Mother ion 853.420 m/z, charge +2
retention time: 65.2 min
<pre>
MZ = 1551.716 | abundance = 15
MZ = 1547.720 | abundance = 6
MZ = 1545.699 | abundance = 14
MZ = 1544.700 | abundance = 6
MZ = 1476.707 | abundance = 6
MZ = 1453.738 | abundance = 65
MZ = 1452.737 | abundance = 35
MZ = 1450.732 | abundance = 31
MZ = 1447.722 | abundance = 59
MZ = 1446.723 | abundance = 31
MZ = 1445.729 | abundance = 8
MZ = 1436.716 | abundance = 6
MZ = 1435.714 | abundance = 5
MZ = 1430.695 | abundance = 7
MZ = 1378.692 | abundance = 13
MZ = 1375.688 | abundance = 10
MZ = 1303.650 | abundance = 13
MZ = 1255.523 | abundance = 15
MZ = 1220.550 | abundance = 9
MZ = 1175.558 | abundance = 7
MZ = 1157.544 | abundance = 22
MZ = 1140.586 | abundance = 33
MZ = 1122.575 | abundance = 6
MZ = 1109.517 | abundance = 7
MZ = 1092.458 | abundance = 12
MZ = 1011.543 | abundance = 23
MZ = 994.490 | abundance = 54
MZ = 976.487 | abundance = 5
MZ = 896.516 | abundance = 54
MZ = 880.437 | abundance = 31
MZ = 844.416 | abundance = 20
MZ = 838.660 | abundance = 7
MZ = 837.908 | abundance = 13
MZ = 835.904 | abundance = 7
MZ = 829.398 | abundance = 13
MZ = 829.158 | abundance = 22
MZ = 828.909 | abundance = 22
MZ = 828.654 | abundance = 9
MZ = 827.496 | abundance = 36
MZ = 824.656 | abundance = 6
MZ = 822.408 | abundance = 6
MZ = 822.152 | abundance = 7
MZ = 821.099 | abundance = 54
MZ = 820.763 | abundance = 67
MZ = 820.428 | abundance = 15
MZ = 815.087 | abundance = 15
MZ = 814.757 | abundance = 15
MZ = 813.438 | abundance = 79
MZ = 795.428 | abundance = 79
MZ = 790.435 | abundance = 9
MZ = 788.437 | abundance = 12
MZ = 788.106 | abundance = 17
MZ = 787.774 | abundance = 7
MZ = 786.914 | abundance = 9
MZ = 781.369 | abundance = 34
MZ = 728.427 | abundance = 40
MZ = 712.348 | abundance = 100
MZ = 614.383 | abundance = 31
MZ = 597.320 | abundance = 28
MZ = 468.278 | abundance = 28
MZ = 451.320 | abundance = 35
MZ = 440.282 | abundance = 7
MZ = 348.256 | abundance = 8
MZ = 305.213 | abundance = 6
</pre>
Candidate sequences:
* [TMTpro]-YEDS[Phospho]VNYK[TMTpro], 0.99
Molecular formula: C61[13C]14H115N12[15N]4O26P
Explained intensity: 43%
Bonds covered: 7 of 7
Protein: Uncharacterized protein (PF3D7_1241200, Q8I517)
Measured neutral mass: 1704.825 Da
Residues whose order the peaks leave open: none
Peak assignments: 305.213 = tag ion, 440.282 = a1, 451.320 = y1, 468.278 = b1, 597.320 = b2, 614.383 = y2, 712.348 = b3, 728.427 = y3, 781.369 = b4-H3PO4, 827.496 = y4, 844.416 = parent-H2O++, 880.437 = b5-H3PO4, 896.516 = y5-H3PO4, 976.487 = y5-H2O, 994.490 = y5, 1011.543 = y6-H3PO4, 1092.458 = b6, 1109.517 = y6, 1140.586 = y7-H3PO4, 1157.544 = b7-H3PO4, 1220.550 = y7-H2O, 1255.523 = b7

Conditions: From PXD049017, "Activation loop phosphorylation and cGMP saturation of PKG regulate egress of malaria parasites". The sample was sourced from Plasmodium falciparum 3D7. Recorded for this sample: strain: 3D7; material: schizonts; treatment: compound 2 for 2 h then washout for 15 min; extract: phosphopeptides (SMOAC TiO2 and Fe-NTA), high pH reversed-phase fraction; tmt mix: PKG-GFP control, pkg T695A and pkg T695E lines (rapamycin treated), 3 biological x 2 technical replicates; fraction: 4. Digestion: trypsin. Instrument: Orbitrap Eclipse, CID.